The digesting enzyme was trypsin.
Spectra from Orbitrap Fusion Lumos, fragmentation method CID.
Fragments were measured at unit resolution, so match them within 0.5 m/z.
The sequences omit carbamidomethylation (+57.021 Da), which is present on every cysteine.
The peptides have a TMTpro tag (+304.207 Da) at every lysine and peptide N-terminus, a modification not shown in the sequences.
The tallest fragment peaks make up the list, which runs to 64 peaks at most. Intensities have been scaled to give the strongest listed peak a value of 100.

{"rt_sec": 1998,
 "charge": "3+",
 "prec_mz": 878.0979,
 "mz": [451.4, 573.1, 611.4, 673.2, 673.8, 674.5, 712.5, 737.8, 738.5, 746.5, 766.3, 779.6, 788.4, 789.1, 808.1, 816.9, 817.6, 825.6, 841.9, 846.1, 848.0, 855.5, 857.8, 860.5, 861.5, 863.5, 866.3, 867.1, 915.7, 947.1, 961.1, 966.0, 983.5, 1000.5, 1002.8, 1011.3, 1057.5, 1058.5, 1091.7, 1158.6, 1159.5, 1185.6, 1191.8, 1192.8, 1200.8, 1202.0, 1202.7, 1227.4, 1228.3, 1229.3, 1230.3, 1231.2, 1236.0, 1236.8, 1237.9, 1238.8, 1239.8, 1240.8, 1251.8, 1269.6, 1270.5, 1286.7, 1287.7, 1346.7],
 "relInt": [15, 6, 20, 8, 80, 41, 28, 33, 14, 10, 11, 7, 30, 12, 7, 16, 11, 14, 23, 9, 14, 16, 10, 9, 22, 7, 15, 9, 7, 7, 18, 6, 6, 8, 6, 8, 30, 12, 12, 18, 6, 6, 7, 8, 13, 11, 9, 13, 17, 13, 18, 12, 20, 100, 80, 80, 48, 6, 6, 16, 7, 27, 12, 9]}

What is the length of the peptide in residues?
Its length is 14 residues.

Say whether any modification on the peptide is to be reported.
None to report.

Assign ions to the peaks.
451.4 [y1 +K], 611.4 [y2 +C], 712.5 [y3 +T], 1000.5 [y5 +QC], 1057.5 [y6 +G], 1158.6 [y7 +T], 1286.7 [y8 +Q], 573.1 [b4++], 1346.7 [b6 +SD], 673.8 [b6++], 737.8 [b7++ +Q], 788.4 [b8++ +T], 816.9 [b9++ +G], 961.1 [b11++ +QC], 1091.7 [b13++ +TC], 983.5 [y5-NH3], 1269.6 [y8-NH3], 779.6 [b8-H2O++], 808.1 [b9-H2O++], 1058.5 [y6 isotope], 1159.5 [y7 isotope], 1270.5 [y8-NH3 isotope], 1287.7 [y8 isotope]

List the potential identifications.
KCSCSDQTGQCTCK [confident, 99%]

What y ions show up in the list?
y1, y2, y3, y5, y6, y7 and y8.

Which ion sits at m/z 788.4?
m/z 788.4, ion b8++, the first 8 residues (KCSCSDQT), charge 2+.